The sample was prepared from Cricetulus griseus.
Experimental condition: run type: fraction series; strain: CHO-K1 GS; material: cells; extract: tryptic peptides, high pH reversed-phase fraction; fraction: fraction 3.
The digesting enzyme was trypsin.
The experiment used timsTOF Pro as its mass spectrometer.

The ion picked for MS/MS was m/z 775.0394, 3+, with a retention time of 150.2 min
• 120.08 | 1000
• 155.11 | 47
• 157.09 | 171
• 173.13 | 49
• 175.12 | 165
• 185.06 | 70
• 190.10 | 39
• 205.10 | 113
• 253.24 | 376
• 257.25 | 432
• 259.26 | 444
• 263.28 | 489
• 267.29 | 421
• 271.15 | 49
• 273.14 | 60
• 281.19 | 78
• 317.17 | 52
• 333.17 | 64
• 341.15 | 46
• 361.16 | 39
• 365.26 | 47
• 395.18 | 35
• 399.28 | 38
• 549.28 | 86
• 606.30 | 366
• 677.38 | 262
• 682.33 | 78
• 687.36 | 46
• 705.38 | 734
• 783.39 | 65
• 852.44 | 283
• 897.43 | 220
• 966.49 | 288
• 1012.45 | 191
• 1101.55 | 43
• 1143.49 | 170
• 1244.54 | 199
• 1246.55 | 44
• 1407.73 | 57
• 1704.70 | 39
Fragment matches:
* 175.12 = y1
* 682.33 = y5
* 783.39 = y6
* 897.43 = y7
* 1012.45 = y8
* 1143.49 = y9
* 1244.54 = y10
* 549.28 = b2
* 606.30 = b3
* 705.38 = b4
* 852.44 = b5
* 966.49 = b6
* 687.36 = b4-H2O
* 677.38 = a4
* 120.08 = imm(F)
Possible identities:
  (+304.21)-EDGVFNITMDNTC(+57.02)SLFR 0.99
Formula: C93[13C]7H156N24[15N]2O33S2 | Calculated monoisotopic mass: 2322.0945 Da | Precursor error: +0.8 ppm | Matched intensity: 55% | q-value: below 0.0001 | Neutral mass: 2322.096 Da | Order taken from the database: E1-D2, C13-F16